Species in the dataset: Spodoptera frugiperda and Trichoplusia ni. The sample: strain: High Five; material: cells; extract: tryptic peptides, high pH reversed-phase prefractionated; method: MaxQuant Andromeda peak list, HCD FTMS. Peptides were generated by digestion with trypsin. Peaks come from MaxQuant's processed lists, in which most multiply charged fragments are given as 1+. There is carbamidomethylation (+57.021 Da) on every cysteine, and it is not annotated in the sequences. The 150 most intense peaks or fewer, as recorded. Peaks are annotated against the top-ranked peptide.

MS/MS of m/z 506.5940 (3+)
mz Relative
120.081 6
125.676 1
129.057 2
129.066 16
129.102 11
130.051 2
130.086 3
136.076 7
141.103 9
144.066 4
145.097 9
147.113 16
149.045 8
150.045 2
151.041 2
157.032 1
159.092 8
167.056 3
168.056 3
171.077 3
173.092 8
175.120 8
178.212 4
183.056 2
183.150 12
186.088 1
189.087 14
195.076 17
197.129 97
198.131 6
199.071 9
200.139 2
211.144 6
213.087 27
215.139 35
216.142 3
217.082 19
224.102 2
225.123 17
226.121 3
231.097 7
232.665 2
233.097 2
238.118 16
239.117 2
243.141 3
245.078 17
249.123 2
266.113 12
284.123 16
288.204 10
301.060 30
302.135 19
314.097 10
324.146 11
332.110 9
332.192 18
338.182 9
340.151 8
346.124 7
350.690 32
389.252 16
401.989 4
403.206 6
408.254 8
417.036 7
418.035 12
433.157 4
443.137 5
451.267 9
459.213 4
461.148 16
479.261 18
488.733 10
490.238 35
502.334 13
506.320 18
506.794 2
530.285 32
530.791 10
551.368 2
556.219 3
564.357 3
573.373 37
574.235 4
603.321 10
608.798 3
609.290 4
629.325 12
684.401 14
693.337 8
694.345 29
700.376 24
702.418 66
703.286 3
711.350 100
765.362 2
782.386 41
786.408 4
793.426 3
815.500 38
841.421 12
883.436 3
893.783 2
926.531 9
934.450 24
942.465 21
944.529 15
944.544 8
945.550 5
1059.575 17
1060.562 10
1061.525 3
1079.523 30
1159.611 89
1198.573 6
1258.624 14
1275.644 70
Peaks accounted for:
1275.644	y(11)
702.418	y(6)
815.500	y(7)
573.373	y(5)
215.139	a(2)
530.285	y(9)++
225.123	b(2)-H2O
1059.575	y(9)
389.252	y(3)
147.113	y(1)
684.401	y(6)-H2O
1258.624	y(11)-NH3
502.334	y(4)
629.325	y(11)-H2O++
129.102	y(1)-H2O
314.097	DTD-H2O internal
530.791	y(9)++ iso1
926.531	y(8)-H2O
332.110	DTD internal
944.544	y(8)
340.151	b(3)-H2O
408.254	y(7)++
346.124	TDE internal
945.550	y(8) iso1
574.235	b(5)
459.213	b(4)
130.086	y(1)-NH3
556.219	b(5)-H2O
703.286	b(6)
216.142	a(2) iso1
What it could be:
  EIDTDEIEAINKK (confidence 99%)
Modified residues: none
Elemental formula: C64H108N16O26
Intensity explained: 31%
Backbone bonds with an ion: 9 of 12
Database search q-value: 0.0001
Source protein: Centromere-associated protein E-like isoform X1 (LOC113507252, A0A7E5X0I2)
Protein positions: 1075-1087
Observed mass: 1516.760 Da
Residues whose order the peaks leave open: E1-I2, D3-T4, N11-K12